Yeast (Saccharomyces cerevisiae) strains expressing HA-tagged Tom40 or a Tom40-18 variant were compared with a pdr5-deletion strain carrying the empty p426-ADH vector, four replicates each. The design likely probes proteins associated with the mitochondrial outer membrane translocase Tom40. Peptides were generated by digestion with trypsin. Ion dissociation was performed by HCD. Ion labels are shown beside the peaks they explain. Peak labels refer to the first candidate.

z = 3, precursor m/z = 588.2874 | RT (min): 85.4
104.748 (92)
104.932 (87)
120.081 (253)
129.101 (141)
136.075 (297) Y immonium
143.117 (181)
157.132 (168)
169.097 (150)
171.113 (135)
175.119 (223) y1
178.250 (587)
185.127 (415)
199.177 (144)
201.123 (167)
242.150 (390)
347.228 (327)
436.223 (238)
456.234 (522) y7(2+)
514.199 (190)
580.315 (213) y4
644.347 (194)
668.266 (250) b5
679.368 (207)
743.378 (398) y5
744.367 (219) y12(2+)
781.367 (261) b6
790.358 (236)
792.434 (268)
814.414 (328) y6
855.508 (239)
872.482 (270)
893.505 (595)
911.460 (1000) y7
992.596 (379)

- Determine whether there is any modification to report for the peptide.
  Yes, as follows: oxidation on M1.

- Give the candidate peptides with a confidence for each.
  1. M(+15.99)KNDYLAPAYEYLR [99%]

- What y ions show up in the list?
  y1, y4, y5, y6, y7 and y12.